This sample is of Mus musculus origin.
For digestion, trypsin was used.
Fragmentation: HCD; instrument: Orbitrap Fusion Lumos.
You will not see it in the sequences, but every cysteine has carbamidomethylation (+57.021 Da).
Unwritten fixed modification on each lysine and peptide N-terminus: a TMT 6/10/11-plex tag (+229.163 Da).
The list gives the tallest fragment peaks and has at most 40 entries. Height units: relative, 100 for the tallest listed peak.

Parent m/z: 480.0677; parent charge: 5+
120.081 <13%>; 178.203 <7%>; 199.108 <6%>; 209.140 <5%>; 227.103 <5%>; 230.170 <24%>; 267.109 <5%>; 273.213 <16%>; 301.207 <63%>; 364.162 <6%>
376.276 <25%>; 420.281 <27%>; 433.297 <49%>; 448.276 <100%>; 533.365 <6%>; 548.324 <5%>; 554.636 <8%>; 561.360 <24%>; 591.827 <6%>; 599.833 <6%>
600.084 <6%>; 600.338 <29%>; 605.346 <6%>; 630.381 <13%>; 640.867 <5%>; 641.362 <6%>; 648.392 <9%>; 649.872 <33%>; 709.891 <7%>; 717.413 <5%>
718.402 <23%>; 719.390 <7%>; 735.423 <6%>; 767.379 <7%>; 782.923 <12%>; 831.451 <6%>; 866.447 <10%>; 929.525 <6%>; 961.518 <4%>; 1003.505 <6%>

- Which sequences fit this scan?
  AFLSSPEHVNRPINGN[Deamidated]GK, probability 0.99

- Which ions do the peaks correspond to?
  m/z 120.081: imm. F
m/z 199.108: internal-PE-28
m/z 227.103: internal-PE
m/z 230.170: intact tag
m/z 267.109: internal-EH
m/z 273.213: a1
m/z 301.207: b1
m/z 364.162: internal-PEH
m/z 376.276: y1
m/z 420.281: a2
m/z 433.297: y2
m/z 448.276: b2
m/z 533.365: a3
m/z 548.324: y3
m/z 554.636: y13(3+)
m/z 561.360: b3
m/z 591.827: y9-17(2+)
m/z 599.833: p(4+)
m/z 600.084: p(4+) M+1
m/z 600.338: y9(2+)
m/z 605.346: y4
m/z 630.381: b4-18
m/z 641.362: y10-17(2+)
m/z 648.392: b4
m/z 649.872: y10(2+)
m/z 709.891: y11-17(2+)
m/z 717.413: b5-18
m/z 718.402: y11(2+)
m/z 719.390: y5
m/z 735.423: b5
m/z 782.923: b12(2+)
m/z 831.451: y13(2+)
m/z 866.447: y14-17(2+)
m/z 929.525: y7
m/z 961.518: b7

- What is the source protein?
  Glutathione S-transferase P 2 (Gstp2, P46425), residues 192 to 209; the same sequence is also encoded elsewhere (other genes: 1).

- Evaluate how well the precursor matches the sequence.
  +0.3 ppm, based on a calculated m/z of 480.0676.

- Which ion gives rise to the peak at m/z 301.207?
  What appears at m/z 301.207 is b1, namely the first residue (A), charge 1+.

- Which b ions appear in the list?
  b1, b2, b3, b4, b5, b7 and b12.